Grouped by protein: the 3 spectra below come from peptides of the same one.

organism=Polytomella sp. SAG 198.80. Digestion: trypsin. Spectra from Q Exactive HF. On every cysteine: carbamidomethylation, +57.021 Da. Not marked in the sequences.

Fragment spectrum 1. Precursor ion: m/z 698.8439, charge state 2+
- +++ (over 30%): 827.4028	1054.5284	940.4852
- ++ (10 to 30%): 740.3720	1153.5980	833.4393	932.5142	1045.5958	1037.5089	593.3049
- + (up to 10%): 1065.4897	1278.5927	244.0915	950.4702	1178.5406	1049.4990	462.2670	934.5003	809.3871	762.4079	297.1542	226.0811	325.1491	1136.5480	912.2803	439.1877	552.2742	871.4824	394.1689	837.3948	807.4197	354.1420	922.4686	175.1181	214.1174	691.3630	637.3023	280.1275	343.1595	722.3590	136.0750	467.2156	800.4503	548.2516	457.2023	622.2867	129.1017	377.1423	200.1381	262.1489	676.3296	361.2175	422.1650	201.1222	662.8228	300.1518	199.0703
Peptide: ENVNISFMTVSR - 0.99
Labelled peaks: y1 (175.1181), y2 (262.1489), y3 (361.2175), y4 (462.2670), y5 (593.3049), y6 (740.3720), y7 (827.4028), y8 (940.4852), y9 (1054.5284), y10 (1153.5980), b2 (244.0915), b3 (343.1595), b4 (457.2023), y6-H2O (722.3590), y7-H2O (809.3871), y8-H2O (922.4686), y9-NH3 (1037.5089), b2-H2O (226.0811), b3-H2O (325.1491), b4-H2O (439.1877), b5-H2O (552.2742), int(IS) (201.1222), int(NV) (214.1174)

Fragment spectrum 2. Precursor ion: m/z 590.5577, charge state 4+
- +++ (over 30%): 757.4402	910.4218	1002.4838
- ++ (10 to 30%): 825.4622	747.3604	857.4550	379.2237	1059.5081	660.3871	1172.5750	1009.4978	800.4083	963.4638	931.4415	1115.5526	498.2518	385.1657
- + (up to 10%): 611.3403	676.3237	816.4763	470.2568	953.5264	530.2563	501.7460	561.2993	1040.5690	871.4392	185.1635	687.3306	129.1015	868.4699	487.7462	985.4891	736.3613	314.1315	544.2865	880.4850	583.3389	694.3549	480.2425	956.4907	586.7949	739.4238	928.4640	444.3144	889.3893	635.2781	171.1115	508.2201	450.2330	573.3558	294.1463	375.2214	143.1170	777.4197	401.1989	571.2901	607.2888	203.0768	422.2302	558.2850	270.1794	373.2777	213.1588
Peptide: KDDKEAIMAIGVDSEPSEALLK - 0.99
Labelled peaks: y3 (373.2777), y4 (444.3144), y5 (573.3558), y6 (660.3871), y7 (757.4402), y7++ (379.2237), b6 (687.3306), b7 (800.4083), b8 (931.4415), b9 (1002.4838), b9++ (501.7460), b10++ (558.2850), b11++ (586.7949), y1-H2O (129.1015), y7-H2O (739.4238), y8-H2O (868.4699), y9-NH3 (956.4907), y18-NH3++ (928.4640), int(IG-CO) (143.1170), int(IG) (171.1115), int(IGV) (270.1794), int(SEP) (314.1315), int(PSEA) (385.1657), int(SEAL) (401.1989), int(PSEAL) (498.2518)

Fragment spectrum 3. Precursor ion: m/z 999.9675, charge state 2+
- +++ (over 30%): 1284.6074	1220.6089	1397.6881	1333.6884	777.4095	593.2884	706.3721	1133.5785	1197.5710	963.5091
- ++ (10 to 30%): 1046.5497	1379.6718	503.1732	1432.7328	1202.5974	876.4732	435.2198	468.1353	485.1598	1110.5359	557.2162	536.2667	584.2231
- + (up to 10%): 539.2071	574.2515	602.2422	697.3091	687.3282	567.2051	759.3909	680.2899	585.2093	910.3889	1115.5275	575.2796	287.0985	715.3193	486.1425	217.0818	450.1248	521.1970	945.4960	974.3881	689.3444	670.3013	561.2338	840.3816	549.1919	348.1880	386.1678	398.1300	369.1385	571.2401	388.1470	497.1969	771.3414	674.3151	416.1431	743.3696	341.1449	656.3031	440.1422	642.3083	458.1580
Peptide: SEGNDVLSSM(+15.99)SVALGTSNSK - 0.99
Labelled peaks: y3 (348.1880), y4 (435.2198), y5 (536.2667), y6 (593.2884), y7 (706.3721), y8 (777.4095), y9 (876.4732), y10 (963.5091), y11 (1110.5359), y12 (1197.5710), y13 (1284.6074), y14 (1397.6881), b2 (217.0818), b4 (388.1470), b5 (503.1732), b6 (602.2422), b7 (715.3193), y6-H2O (575.2796), y7-NH3 (689.3444), y10-H2O (945.4960), y11-CH4SO (1046.5497), y12-CH4SO (1133.5785), y13-CH4SO (1220.6089), y14-CH4SO (1333.6884), y14-H2O (1379.6718), b5-H2O (485.1598), b5-NH3 (486.1425), b6-NH3 (585.2093), b7-H2O (697.3091), a7 (687.3282), int(GND) (287.0985), int(GNDV) (386.1678), int(EGND) (416.1431)

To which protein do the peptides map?
phosphoglycerate dehydrogenase (A6XGS4, Polytomella parva).

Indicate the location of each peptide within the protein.
SEGNDVLSSMSVALGTSNSK (59-78), ENVNISFMTVSR (140-151), KDDKEAIMAIGVDSEPSEALLK (152-173).

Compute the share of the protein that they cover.
54 of 191 residues covered (28%).